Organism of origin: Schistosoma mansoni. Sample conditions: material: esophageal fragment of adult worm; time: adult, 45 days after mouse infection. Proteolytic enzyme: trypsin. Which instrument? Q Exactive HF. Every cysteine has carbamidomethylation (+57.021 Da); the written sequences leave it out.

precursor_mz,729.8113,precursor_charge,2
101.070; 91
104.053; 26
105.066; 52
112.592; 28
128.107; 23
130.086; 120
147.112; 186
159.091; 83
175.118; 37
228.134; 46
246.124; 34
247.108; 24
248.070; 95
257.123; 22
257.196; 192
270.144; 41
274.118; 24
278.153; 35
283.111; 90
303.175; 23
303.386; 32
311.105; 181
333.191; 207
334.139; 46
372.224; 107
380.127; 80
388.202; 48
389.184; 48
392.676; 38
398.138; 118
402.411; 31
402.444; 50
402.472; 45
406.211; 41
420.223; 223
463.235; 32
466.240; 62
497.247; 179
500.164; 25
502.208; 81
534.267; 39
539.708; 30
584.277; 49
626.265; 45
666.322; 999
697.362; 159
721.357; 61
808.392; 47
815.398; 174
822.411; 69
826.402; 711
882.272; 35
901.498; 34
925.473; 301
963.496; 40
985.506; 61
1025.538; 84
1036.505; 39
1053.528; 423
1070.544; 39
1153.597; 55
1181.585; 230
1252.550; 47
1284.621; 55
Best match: ADSDTM(+15.99)NEIYQR (0.90)
Modifications: oxidation on M6 | Molecular formula: C58H91N17O25S | Calculated monoisotopic mass: 1457.6093 Da | Matched intensity: 5% | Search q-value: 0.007 | Measured neutral mass: 1457.608 Da
Fragment matches:
175.118	y1
303.175	y2
466.240	y3
822.411	y6
101.070	immonium Q
104.053	immonium M
Probable second peptide in the scan: RQPDSIEVQQMK (2+), giving y1 147.112, y2 278.153, y3 406.211, b4 497.247, y4 534.267, b5 584.277, b6 697.362, b7 826.402, b8 925.473, b9 1053.528, b10 1181.585